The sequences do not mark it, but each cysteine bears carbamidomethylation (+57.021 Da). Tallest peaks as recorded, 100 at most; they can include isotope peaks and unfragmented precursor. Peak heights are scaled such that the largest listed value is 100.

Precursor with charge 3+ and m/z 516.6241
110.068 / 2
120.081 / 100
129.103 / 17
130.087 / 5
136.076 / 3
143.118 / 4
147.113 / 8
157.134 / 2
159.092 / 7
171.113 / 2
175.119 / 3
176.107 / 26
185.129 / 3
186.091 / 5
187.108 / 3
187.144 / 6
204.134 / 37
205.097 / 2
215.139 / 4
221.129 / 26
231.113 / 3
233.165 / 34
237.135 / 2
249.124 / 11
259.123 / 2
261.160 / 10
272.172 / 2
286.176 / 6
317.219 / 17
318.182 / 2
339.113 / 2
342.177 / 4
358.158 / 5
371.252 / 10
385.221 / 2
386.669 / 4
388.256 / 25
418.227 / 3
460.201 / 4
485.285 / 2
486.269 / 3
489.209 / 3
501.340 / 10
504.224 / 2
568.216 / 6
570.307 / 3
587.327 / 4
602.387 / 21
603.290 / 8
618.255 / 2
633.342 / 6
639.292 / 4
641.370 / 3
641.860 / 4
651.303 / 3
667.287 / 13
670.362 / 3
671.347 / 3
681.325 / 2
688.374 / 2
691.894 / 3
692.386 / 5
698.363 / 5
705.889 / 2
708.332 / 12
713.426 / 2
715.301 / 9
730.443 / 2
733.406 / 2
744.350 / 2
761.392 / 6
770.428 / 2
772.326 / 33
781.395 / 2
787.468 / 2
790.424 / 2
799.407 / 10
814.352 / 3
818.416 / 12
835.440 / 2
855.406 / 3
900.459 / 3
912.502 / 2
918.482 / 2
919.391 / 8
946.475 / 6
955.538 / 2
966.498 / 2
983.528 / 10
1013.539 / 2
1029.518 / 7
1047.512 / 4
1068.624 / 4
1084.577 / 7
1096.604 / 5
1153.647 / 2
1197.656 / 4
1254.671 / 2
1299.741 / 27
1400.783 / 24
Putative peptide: FTLRDQGQTIAIGK - high
Mods: none | Elemental formula: C68H114N20O21 | Calculated mass: 1546.8467 Da | Error: +2.4 ppm | Intensity explained: 55% | Bonds covered: 11 of 13 | Source protein: Elongation factor 1-alpha (SMACR_03426, A0A8S8ZCE2) | Residues: 710-723 | Observed mass: 1546.850 Da
Annotation:
mz,ion
120.081,F immonium
129.103,y1-H2O
130.087,y1-NH3
143.118,int. IG-CO
147.113,y1
157.134,int. IA-CO
171.113,int. IG
185.129,int. IA
187.108,y2-NH3
187.144,int. TL-CO
204.134,y2
215.139,int. TL
221.129,a2
231.113,b2-H2O
249.124,b2
286.176,int. TIA
317.219,y3
385.221,int. LRD
388.256,y4
486.269,int. TLRD
501.340,y5
602.387,y6
633.342,b5
641.370,y12-H2O++
641.860,y12-NH3++
691.894,y13-H2O++
713.426,y7-NH3
730.443,y7
761.392,b6
787.468,y8
790.424,a7
818.416,b7
918.482,a8
946.475,b8
1029.518,b9-H2O
1299.741,y12
1400.783,y13

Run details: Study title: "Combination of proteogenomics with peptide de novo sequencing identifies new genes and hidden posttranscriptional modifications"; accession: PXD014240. The analysed material came from Sordaria macrospora. Sample details: strain: R19027 (wild type); genotype: wild type; genome: PRJNA391581; material: mycelium; time: 7 days; medium: BMM liquid medium; method: trypsin digestion, pH 8. The digesting enzyme was trypsin.